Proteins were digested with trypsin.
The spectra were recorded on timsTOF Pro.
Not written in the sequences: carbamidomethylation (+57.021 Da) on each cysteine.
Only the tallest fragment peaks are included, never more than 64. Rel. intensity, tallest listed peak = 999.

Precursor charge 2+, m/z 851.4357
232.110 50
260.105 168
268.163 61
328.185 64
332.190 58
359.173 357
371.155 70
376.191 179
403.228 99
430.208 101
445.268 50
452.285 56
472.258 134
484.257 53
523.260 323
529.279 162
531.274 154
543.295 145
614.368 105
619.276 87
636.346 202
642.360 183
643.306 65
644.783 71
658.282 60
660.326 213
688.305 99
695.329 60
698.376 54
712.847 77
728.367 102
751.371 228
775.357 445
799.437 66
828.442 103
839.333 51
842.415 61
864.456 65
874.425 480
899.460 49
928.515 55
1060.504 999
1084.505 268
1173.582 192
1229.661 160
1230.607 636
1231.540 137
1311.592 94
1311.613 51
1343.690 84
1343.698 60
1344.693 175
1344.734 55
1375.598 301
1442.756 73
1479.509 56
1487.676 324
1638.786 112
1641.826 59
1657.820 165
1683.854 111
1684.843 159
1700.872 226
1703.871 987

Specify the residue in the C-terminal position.
It is lysine (K).

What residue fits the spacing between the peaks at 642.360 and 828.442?
A gap of 186.082 fits tryptophan (W), residue mass 186.079.

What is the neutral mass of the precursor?
Take the m/z, subtract 1.00728, multiply what remains by 2, and you get 1700.857 Da.

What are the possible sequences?
VCVLGLWVDQEAQGK
Match confidence: high
Other possibilities: none found

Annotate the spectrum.
332.190  y3
403.228  y4
660.326  y6
775.357  y7
874.425  y8
1060.504  y9
1173.582  y10
1230.607  y11
1343.698  y12
1442.756  y13
260.105  b2
359.173  b3
472.258  b4
529.279  b5
642.360  b6
828.442  b7
643.306  y6-NH3
232.110  a2
614.368  a6
430.208  int(CVLG)

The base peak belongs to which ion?
m/z 1060.504 is identified as y9, representing the last 9 residues (WVDQEAQGK), charge 1+.

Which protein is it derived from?
DNA sliding clamp PCNA (zgc:152830, A0A8C7Q5C0, Oncorhynchus mykiss), residues 150 to 164 (shared; other genes: 7).